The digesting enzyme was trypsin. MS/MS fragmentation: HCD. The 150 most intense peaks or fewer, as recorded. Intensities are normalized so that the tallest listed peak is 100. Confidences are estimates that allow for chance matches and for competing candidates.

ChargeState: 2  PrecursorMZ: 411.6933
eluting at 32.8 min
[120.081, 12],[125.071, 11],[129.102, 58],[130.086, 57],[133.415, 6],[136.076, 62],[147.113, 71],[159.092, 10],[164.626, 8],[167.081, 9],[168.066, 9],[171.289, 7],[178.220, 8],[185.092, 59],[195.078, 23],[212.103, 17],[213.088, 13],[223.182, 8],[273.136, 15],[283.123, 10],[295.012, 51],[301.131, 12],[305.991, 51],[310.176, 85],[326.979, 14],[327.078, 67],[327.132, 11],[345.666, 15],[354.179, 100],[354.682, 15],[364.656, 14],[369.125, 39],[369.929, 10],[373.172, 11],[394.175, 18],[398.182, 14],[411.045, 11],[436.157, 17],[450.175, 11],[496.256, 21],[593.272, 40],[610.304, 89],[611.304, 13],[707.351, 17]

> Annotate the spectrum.
y1 +K at 147.113, y2 +Y at 310.176, y3 +W at 496.256, y4 +N at 610.304, y5 +P at 707.351, y5++ at 354.179, b2 +DP at 213.088, b3 +N at 327.132, y1-H2O at 129.102, y1-NH3 at 130.086, y4-NH3 at 593.272, y5-NH3++ at 345.666, b2-H2O at 195.078, a2 at 185.092, int PN at 212.103, int NW-CO at 273.136, int NW at 301.131, int PNW at 398.182, immonium Y at 136.076, immonium W at 159.092, y5++ M+1 at 354.682, y4 M+1 at 611.304

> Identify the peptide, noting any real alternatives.
  DPNWYK	high

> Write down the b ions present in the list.
b2 and b3.

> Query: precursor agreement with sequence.
The calculated value is m/z 411.6927, and the resulting error is +1.5 ppm.